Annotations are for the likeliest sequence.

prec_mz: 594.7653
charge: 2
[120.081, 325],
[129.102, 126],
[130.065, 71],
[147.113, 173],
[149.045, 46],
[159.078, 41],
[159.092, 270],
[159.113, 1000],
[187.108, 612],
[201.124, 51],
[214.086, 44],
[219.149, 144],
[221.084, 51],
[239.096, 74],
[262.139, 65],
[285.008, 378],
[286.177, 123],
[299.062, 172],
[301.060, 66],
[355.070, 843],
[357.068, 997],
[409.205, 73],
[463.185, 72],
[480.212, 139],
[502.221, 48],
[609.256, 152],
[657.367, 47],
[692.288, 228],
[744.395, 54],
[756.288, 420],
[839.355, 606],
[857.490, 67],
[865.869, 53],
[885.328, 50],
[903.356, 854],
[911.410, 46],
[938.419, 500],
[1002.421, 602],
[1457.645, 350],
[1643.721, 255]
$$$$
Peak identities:
mz,ion
120.081,Imm-F
129.102,y1-H2O
147.113,y1
159.092,Imm-W
159.113,a2
187.108,b2
262.139,y2
286.177,b3
463.185,y3-NH3
480.212,y3
609.256,y4
692.288,y5-CH4SO
756.288,y5
839.355,y6-CH4SO
903.356,y6
1002.421,y7
Sequences that fit:
1. SVVFM[+15.9949]EW[+31.9898]DK: 0.90
PTMs: oxidation on M5 and dioxidation on W7; Chemical formula: C53H77N11O18S; Precursor error: -0.7 ppm; Bond coverage: 7 of 8; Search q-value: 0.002; Observed mass: 1187.516 Da; Residues the ladder does not order: S1-V2

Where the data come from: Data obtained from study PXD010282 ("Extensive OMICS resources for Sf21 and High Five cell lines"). Organisms in this study: Spodoptera frugiperda and Trichoplusia ni. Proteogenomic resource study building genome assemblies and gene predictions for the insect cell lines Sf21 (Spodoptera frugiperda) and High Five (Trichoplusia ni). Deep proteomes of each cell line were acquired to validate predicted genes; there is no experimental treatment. Sample details: strain: High Five; material: cells; extract: tryptic peptides, high pH reversed-phase prefractionated; method: MaxQuant Andromeda peak list, HCD FTMS. Proteolysis was carried out with trypsin. The software merged each recognised isotope cluster into one peak at charge 1.